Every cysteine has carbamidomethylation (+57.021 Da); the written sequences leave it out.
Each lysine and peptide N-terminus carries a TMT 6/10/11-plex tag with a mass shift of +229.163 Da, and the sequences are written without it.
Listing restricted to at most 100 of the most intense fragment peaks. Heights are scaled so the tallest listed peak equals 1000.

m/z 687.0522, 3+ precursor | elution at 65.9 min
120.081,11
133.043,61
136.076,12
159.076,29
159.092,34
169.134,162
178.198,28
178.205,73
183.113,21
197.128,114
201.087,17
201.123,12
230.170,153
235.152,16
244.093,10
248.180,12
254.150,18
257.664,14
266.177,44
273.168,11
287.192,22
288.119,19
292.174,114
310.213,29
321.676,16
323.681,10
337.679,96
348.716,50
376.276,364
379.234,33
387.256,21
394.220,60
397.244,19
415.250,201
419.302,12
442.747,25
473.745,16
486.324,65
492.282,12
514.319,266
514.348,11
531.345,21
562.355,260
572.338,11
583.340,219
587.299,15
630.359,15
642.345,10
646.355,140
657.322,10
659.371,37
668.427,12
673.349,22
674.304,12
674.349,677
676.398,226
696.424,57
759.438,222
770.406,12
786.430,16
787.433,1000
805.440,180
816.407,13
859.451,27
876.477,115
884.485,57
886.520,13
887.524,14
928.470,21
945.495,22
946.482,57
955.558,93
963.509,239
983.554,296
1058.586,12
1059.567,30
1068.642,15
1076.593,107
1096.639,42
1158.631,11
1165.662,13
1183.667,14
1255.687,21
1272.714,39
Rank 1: GQVCLPVISAENWK
Confidence in the match: 0.99
Modified residues: only the fixed ones
Molecular formula: C87[13C]8H153N21[15N]2O25S
Calculated monoisotopic mass: 2058.1338 Da
Error: +0.5 ppm
Share of listed intensity explained: 84%
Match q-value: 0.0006
Protein's organism: Mus musculus
Stretches of unproven order: none
Peak annotations: [(133.043, "imm C(cam)"), (159.076, "int SA"), (159.092, "imm W"), (169.134, "int PV-CO"), (183.113, "int IS-H2O"), (197.128, "int PV"), (201.087, "int AE"), (201.123, "int IS"), (230.170, "tag ion"), (244.093, "int EN"), (273.168, "y2-NH3++"), (287.192, "b1+"), (288.119, "int SAE"), (310.213, "int LPV"), (376.276, "y1+"), (387.256, "a2+"), (394.220, "y4-H2O++"), (397.244, "int PVIS"), (415.250, "b2+"), (473.745, "y6-NH3++"), (486.324, "a3+"), (514.319, "b3+"), (562.355, "y2+"), (646.355, "a4+"), (657.322, "b4-NH3+"), (659.371, "y3-NH3+"), (674.349, "b4+"), (676.398, "y3+"), (759.438, "a5+"), (770.406, "b5-NH3+"), (787.433, "b5+"), (805.440, "y4+"), (859.451, "y5-NH3+"), (876.477, "y5+"), (884.485, "b6+"), (945.495, "y6-H2O+"), (946.482, "y6-NH3+"), (955.558, "a7+"), (963.509, "y6+"), (983.554, "b7+"), (1058.586, "y7-H2O+"), (1059.567, "y7-NH3+"), (1068.642, "a8+"), (1076.593, "y7+"), (1096.639, "b8+"), (1158.631, "y8-NH3+"), (1165.662, "b9-H2O+"), (1183.667, "b9+"), (1255.687, "y9-NH3+"), (1272.714, "y9+")]

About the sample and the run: Sample species: Mus musculus. Sample details: run type: fraction series; material: liver; genotype: Hlcs floxed; time: 24 h fasted; tmt mix: eGFP-injected control and iCre-injected Hlcs liver knockout; fraction: 11. The digestion used trypsin. Peptides were fragmented with HCD and the spectra were recorded on Orbitrap Fusion Lumos.